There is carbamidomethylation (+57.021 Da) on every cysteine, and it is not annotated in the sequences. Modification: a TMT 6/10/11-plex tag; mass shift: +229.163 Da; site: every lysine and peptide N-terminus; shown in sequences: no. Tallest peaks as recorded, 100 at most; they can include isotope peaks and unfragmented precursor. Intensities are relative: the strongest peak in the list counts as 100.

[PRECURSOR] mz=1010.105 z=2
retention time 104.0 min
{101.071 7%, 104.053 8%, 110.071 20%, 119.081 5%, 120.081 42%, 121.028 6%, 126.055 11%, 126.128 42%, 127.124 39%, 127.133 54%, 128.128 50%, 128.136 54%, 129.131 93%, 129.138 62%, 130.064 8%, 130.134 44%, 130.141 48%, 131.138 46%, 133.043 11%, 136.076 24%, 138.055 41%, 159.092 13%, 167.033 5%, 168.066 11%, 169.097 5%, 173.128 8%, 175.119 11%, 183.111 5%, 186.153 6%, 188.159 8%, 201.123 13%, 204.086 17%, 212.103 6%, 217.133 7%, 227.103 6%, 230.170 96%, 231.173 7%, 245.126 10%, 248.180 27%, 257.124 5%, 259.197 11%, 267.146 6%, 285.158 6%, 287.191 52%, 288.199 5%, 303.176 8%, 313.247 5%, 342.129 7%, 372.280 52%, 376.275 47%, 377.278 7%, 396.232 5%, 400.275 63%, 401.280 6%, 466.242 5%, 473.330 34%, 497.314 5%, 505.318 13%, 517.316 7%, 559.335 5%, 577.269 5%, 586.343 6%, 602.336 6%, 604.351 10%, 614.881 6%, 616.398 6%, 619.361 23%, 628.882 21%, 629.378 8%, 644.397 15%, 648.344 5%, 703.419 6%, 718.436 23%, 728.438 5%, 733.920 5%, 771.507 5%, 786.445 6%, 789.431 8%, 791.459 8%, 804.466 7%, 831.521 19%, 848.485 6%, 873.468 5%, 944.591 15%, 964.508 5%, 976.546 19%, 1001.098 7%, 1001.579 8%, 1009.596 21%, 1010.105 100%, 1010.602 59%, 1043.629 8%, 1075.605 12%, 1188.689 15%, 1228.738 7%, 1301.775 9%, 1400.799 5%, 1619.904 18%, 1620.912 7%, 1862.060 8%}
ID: GLPFFGQVLLVNEK - 99%
Chemical formula: C91[13C]8H157N19[15N]2O23
Calculated mass: 2018.1970 Da
Bond coverage: 12 of 13
Neutral mass: 2018.195 Da
Explained peaks: 376.275 (y1) | 505.318 (y2) | 619.361 (y3) | 718.436 (y4) | 831.521 (y5) | 944.591 (y6) | 1228.738 (y9) | 614.881 (y9++) | 1619.904 (y12) | 287.191 (b1) | 400.275 (b2) | 644.397 (b4) | 791.459 (b5) | 848.485 (b6) | 976.546 (b7) | 1075.605 (b8) | 1188.689 (b9) | 1301.775 (b10) | 602.336 (y3-NH3) | 259.197 (a1) | 372.280 (a2) | 616.398 (a4) | 1001.098 (precursor-H2O++) | 1001.579 (precursor-NH3++) | 1010.105 (precursor++) | 217.133 (internal-PF-CO) | 245.126 (internal-PF) | 101.071 (imm(Q)) | 120.081 (imm(F)) | 230.170 (cleaved tag) | 126.128 (tag reporter) | 127.124 (tag reporter) | 127.133 (tag reporter) | 128.128 (tag reporter) | 128.136 (tag reporter) | 129.131 (tag reporter) | 129.138 (tag reporter) | 130.134 (tag reporter) | 130.141 (tag reporter) | 131.138 (tag reporter) | 231.173 (cleaved tag 13C) | 377.278 (y1 13C) | 401.280 (b2 13C) | 1010.602 (precursor++ 13C) | 1620.912 (y12 13C)

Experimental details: Biological source: Bos taurus. The study asks how the plasma proteome of dairy cows changes during the transition from late pregnancy to early lactation, and whether it differs between over-conditioned (high body condition score) and normal cows. Plasma from 5 cows per group at days -49, +7 and +21 relative to calving was measured by TMT 10plex quantitative proteomics, with a pooled internal standard in each plex. Digestion was done with trypsin. Acquired on Q Exactive Plus.